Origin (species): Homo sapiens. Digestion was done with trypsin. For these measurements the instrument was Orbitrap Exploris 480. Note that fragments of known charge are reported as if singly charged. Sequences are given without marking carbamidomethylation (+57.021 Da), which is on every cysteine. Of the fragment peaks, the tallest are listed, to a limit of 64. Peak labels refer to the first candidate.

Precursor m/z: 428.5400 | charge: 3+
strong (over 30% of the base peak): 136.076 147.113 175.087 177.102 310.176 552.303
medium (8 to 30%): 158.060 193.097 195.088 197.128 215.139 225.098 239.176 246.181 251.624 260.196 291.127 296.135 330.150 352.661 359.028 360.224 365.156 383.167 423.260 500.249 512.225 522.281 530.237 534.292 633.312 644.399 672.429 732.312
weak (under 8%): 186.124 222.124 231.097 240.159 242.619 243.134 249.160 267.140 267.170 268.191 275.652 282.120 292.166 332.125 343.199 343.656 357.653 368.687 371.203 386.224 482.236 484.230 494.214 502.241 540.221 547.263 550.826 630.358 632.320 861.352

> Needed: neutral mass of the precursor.
1282.598 Da [(m/z − 1.00728) × 3].

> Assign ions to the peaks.
mz,ion
147.113,y1
310.176,y2
423.260,y3
552.303,y4
296.135,b3
383.167,b4
530.237,b5
732.312,b6
861.352,b7
292.166,y2-18
534.292,y4-18
368.687,y5-18^2
365.156,b4-18
512.225,b5-18
357.653,b6-18^2
502.241,a5
195.088,int. GH
215.139,int. EI-28
225.098,int. HS
243.134,int. EI
282.120,int. GHS
332.125,int. W(ox)E
136.076,Y immonium

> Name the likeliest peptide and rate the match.
  TGHSFW(ox)EIYK (90%)

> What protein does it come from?
Serine-protein kinase ATM (ATM, Q13315), residues 1745 to 1754.

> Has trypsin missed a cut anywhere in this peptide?
The peptide contains none.

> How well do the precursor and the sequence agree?
The error is -0.1 ppm, given a calculated m/z of 428.5400.